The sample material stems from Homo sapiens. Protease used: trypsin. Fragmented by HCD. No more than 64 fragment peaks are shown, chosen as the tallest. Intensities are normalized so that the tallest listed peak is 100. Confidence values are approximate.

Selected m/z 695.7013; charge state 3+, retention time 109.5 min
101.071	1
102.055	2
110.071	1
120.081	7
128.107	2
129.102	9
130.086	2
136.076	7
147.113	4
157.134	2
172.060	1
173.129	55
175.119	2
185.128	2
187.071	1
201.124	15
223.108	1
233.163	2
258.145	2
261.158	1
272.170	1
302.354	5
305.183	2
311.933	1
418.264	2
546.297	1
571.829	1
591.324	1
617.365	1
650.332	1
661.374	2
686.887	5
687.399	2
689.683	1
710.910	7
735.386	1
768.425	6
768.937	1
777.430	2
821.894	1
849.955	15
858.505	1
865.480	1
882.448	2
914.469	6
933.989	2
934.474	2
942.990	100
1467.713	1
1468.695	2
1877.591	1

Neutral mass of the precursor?
Using (m/z − 1.00728) × 3, the mass is 2084.082 Da.

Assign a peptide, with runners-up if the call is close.
SIGEYDVLRGIFTSEIGTK
Posterior probability: 99%

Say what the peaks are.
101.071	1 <n/a>
102.055	2 <immonium E>
110.071	1 <n/a>
120.081	7 <immonium F>
128.107	2 <n/a>
129.102	9 <y1-H2O>
130.086	2 <y1-NH3>
136.076	7 <immonium Y>
147.113	4 <y1>
157.134	2 <n/a>
172.060	1 <n/a>
173.129	55 <a2>
175.119	2 <n/a>
185.128	2 <n/a>
187.071	1 <int(GE)>
201.124	15 <b2>
223.108	1 <n/a>
233.163	2 <int(IF-CO)>
258.145	2 <b3>
261.158	1 <int(IF)>
272.170	1 <n/a>
302.354	5 <n/a>
305.183	2 <y3>
311.933	1 <n/a>
418.264	2 <y4>
546.297	1 <n/a>
571.829	1 <n/a>
591.324	1 <n/a>
617.365	1 <n/a>
650.332	1 <n/a>
661.374	2 <y12++>
686.887	5 <n/a>
687.399	2 <n/a>
689.683	1 <p-H2O+++>
710.910	7 <y13++>
735.386	1 <y7>
768.425	6 <y14++>
768.937	1 <n/a>
777.430	2 <n/a>
821.894	1 <n/a>
849.955	15 <y15++>
858.505	1 <n/a>
865.480	1 <n/a>
882.448	2 <y8>
914.469	6 <y16++>
933.989	2 <y17-H2O++>
934.474	2 <y17-NH3++>
942.990	100 <y17++>
1467.713	1 <n/a>
1468.695	2 <n/a>
1877.591	1 <n/a>

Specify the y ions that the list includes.
y1, y3, y4, y7, y8, y12, y13, y14, y15, y16 and y17.

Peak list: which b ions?
b2 and b3.